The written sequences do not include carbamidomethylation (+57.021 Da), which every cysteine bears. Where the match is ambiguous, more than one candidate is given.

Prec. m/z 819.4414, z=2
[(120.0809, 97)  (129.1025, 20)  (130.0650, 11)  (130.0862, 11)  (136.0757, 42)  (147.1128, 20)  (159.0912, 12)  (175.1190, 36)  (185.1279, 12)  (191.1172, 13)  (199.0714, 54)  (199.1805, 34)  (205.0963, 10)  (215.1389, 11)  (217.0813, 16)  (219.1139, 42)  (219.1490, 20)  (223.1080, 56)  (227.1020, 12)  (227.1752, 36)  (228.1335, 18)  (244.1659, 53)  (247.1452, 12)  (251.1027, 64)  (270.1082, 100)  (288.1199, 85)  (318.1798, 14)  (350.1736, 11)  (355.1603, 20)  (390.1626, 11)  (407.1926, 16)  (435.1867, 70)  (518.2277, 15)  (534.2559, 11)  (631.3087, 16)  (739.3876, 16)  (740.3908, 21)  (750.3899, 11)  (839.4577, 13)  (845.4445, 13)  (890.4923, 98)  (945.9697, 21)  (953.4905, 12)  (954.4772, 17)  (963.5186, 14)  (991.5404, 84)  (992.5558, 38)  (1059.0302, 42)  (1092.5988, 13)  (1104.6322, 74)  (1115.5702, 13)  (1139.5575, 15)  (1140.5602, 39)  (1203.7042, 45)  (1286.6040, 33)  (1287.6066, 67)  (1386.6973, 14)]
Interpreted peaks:
b3-18: 270.1082
y7: 890.4923
imm F: 120.0809
b3: 288.1199
y8: 991.5404
y9: 1104.6322
b4: 435.1867
b2-18: 199.0714
y10: 1203.7042
AF internal: 219.1139
imm Y: 136.0757
IL internal: 227.1752
IL-28 internal: 199.1805
y1: 147.1128
PEQ internal: 355.1603
y1-18: 129.1025
FV-28 internal: 219.1490
PEQYI internal: 631.3087
a4: 407.1926
b2: 217.0813
PEQY internal: 518.2277
AFV internal: 318.1798
AF-28 internal: 191.1172
b8: 845.4445
FV internal: 247.1452
PE internal: 227.1020
b5: 534.2559
LT internal: 215.1389
y1-17: 130.0862
Call: DTAFVLTPEQYILK (confident, 99%)
PTMs: none
Elemental formula: C77H120N16O23
Monoisotopic mass: 1636.8712 Da
Precursor mass error: -1.8 ppm
Matched intensity: 61%
Backbone bonds with an ion: 8 of 13
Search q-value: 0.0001
Residues whose order the peaks leave open: D1-T2, E9-L13

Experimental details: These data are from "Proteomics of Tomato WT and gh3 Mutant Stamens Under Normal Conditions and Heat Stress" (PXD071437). Source species: Solanum lycopersicum. Sample details: strain: Micro-Tom; material: stamens from 10 mm floral buds. Digestion enzyme: trypsin. Run on Q Exactive.